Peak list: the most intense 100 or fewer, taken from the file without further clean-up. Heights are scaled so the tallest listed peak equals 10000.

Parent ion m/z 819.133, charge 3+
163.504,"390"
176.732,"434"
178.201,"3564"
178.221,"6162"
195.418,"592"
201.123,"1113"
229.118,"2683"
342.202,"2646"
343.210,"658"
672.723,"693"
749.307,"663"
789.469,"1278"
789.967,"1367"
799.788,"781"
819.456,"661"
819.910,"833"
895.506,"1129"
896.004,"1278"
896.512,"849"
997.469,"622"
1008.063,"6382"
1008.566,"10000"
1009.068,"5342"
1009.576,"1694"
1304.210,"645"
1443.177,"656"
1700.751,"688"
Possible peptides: {"DLLVPQPDLRYLFLNGNKLAR": "probable, 90%"}
Modifications: none
Calculated mass: 2454.3747 Da
Intensity explained: 66%
Cleavages seen: 5 of 20
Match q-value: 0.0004
Neutral mass: 2454.377 Da
Stretches of unproven order: D1-L2, P5-Q6, P7-D8, L9-R21
Marked peaks: y17++ isotope 1008.566; y17++ 1008.063; y17++ 2nd isotope 1009.068; b2+ 229.118; b3+ 342.202; y17++ 3rd isotope 1009.576; y13++ isotope 789.967; y13++ 789.469; y15++ isotope 896.004; y15++ 895.506; a2+ 201.123; y15++ 2nd isotope 896.512

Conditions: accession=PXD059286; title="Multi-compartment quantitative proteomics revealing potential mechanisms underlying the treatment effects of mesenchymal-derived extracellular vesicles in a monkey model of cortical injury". Sample source (organism): Macaca mulatta. Conditions of this sample: material: depleted plasma; health: cortical injury of primary motor cortex; time: 14 days after injury (before second infusion). Proteins were proteolysed with trypsin. The instrument in this experiment was Orbitrap Fusion Lumos; ions were fragmented by HCD.